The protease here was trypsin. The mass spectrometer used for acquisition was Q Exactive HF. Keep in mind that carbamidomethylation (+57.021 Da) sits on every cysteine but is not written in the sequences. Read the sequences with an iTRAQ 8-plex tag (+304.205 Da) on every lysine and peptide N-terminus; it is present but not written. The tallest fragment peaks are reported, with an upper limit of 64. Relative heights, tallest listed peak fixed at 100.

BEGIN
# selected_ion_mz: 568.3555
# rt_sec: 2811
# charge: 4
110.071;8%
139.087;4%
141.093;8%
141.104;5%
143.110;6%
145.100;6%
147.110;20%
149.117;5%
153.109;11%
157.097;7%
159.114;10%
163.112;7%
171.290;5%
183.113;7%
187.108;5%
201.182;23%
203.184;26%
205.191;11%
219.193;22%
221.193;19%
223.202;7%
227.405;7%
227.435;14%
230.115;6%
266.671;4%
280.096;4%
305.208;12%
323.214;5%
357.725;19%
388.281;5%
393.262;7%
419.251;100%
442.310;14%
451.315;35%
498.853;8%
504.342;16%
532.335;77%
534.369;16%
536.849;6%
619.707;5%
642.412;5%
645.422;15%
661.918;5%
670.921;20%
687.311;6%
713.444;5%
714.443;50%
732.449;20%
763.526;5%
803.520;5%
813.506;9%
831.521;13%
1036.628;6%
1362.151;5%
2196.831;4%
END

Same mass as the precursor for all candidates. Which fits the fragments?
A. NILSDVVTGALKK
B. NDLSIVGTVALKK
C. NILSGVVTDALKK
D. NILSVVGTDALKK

Best fit: D
Matching b and y ions: 9 for A, 5 for B, 10 for C and 12 for D.

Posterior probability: 0.99
What each peak is:
| m/z | ion |
|---|---|
| 157.097 | internal VG |
| 159.114 | internal SV-CO |
| 187.108 | internal SV |
| 305.208 | whole tag |
| 419.251 | b1 |
| 442.310 | y2(2+) |
| 451.315 | y1 |
| 498.853 | y3(2+) |
| 504.342 | a2 |
| 532.335 | b2 |
| 534.369 | y4(2+) |
| 642.412 | y6(2+) |
| 645.422 | b3 |
| 661.918 | y7-H2O(2+) |
| 670.921 | y7(2+) |
| 714.443 | b4-H2O |
| 732.449 | b4 |
| 803.520 | a5 |
| 813.506 | y10(2+) |
| 831.521 | b5 |